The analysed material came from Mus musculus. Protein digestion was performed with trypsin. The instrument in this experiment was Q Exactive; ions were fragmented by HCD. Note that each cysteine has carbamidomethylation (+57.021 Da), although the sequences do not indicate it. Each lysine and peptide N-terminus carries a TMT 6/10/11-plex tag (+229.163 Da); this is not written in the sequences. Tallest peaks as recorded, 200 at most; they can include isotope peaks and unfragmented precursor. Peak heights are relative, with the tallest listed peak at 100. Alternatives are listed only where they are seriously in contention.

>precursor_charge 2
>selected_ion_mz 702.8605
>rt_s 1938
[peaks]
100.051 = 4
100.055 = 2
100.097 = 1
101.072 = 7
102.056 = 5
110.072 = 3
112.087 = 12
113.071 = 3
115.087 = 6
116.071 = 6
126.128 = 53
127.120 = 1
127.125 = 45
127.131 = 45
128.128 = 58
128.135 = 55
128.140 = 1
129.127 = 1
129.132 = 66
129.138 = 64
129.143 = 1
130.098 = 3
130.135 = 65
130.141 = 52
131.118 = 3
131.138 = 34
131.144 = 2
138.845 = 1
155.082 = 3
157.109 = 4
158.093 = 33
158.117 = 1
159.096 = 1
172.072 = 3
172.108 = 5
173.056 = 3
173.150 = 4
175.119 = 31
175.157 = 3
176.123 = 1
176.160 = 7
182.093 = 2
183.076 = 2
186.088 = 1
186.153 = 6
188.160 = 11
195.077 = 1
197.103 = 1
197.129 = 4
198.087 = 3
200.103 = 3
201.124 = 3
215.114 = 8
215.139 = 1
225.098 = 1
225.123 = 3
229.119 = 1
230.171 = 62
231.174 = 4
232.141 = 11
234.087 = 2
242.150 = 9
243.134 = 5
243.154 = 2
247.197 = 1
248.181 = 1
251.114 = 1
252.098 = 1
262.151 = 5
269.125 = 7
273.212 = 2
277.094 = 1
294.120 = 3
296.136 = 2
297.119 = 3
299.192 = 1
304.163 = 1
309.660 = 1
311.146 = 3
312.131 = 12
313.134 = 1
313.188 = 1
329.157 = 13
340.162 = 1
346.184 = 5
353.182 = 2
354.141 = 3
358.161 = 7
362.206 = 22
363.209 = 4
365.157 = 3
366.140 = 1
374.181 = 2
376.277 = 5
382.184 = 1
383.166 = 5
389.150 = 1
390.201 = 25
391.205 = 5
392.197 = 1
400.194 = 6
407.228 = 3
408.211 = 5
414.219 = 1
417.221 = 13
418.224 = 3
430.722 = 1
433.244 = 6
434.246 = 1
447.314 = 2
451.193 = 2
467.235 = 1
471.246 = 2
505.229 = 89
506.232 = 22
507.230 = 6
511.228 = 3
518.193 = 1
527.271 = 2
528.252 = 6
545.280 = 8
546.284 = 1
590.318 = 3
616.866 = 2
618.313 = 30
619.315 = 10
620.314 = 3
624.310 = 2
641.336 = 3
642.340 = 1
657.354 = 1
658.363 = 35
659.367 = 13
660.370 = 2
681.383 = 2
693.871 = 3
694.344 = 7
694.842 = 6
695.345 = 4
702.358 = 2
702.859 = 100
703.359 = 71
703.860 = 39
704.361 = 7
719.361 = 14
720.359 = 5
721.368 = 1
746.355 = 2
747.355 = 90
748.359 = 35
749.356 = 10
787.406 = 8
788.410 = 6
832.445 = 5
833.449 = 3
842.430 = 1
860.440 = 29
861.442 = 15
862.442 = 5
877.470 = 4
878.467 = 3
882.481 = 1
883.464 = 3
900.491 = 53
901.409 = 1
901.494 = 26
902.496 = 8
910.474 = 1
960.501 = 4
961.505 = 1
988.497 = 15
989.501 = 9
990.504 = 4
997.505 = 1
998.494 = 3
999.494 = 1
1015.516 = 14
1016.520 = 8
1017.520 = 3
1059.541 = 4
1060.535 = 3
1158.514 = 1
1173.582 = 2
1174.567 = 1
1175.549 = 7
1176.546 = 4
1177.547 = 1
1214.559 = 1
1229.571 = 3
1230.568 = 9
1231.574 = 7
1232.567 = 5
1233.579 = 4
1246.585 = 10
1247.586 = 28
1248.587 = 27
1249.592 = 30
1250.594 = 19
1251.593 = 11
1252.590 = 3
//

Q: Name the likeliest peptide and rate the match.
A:
  CDLEIQANGR | 99%

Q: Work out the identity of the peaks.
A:
175.119: y1
232.141: y2
346.184: y3
417.221: y4
545.280: y5
658.363: y6
787.406: y7
900.491: y8
1015.516: y9
390.201: b1
505.229: b2
618.313: b3
747.355: b4
860.440: b5
988.497: b6
1059.541: b7
1173.582: b8
157.109: y1-H2O
158.093: y1-NH3
215.114: y2-NH3
329.157: y3-NH3
400.194: y4-NH3
528.252: y5-NH3
641.336: y6-NH3
882.481: y8-H2O
883.464: y8-NH3
997.505: y9-H2O
998.494: y9-NH3
842.430: b5-H2O
362.206: a1
590.318: a3
719.361: a4
832.445: a5
960.501: a6
694.344: precursor-NH3^2+
702.859: precursor^2+
172.072: internal NG
172.108: internal QA-CO
186.088: internal AN
200.103: internal QA
201.124: internal DL-CO
215.139: internal LE-CO
225.123: internal LE-H2O
229.119: internal DL
242.150: internal IQ
243.134: internal LE
313.188: internal IQA
358.161: internal DLE
471.246: internal DLEI
101.072: immonium Q
102.056: immonium E
112.087: immonium R-NH3
230.171: cleaved tag
126.128: reporter ion
127.120: reporter ion
127.125: reporter ion
127.131: reporter ion
128.128: reporter ion
128.135: reporter ion
128.140: reporter ion
129.127: reporter ion
129.132: reporter ion
129.138: reporter ion
129.143: reporter ion
130.135: reporter ion
130.141: reporter ion
131.138: reporter ion
131.144: reporter ion
159.096: y1-NH3 iso1
176.123: y1 iso1
231.174: cleaved tag iso1
243.154: internal IQ iso1
363.209: a1 iso1
391.205: b1 iso1
418.224: y4 iso1
506.232: b2 iso1
546.284: y5 iso1
619.315: b3 iso1
620.314: b3 iso2
642.340: y6-NH3 iso1
659.367: y6 iso1
660.370: y6 iso2
694.842: precursor-NH3^2+ iso1
695.345: precursor-NH3^2+ iso2
703.359: precursor^2+ iso1
703.860: precursor^2+ iso2
704.361: precursor^2+ iso3
720.359: a4 iso1
721.368: a4 iso2
748.359: b4 iso1
749.356: b4 iso2
788.410: y7 iso1
833.449: a5 iso1
861.442: b5 iso1
862.442: b5 iso2
901.494: y8 iso1
902.496: y8 iso2
961.505: a6 iso1
989.501: b6 iso1
990.504: b6 iso2
999.494: y9-NH3 iso1
1016.520: y9 iso1
1017.520: y9 iso2
1060.535: b7 iso1

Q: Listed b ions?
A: b1, b2, b3, b4, b5, b6, b7 and b8.

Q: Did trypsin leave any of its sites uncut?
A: No.